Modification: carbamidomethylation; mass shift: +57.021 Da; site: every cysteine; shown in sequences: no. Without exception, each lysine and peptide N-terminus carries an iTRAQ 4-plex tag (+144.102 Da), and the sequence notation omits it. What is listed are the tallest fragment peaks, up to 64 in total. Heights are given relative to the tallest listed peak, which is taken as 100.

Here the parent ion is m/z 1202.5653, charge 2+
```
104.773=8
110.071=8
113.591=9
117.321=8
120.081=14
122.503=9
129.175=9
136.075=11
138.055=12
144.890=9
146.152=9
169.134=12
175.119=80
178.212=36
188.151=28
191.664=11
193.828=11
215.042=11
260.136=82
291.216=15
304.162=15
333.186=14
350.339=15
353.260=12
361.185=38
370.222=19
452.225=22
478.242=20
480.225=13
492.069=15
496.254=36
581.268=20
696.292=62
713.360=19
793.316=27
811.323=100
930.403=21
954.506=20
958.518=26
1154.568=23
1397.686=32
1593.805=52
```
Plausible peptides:
1. DTYGDDPVSNQNIQYFLDR (almost certain)
Theoretical neutral mass: 2403.1101 Da; Precursor mass error: +2.5 ppm; Bond coverage: 9 of 18; Species: Mus musculus; Neutral mass: 2403.116 Da
Marked peaks: y1 (175.119), y5 (713.360), y7 (954.506), y11 (1397.686), y13 (1593.805), b1 (260.136), b2 (361.185), b4 (581.268), b5 (696.292), b6 (811.323), b6-H2O (793.316), a2 (333.186), a3 (496.254), F immonium (120.081), Y immonium (136.075)

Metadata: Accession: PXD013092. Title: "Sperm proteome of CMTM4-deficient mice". Biological source: Mus musculus. The digest was prepared with trypsin. MS/MS acquired on Q Exactive.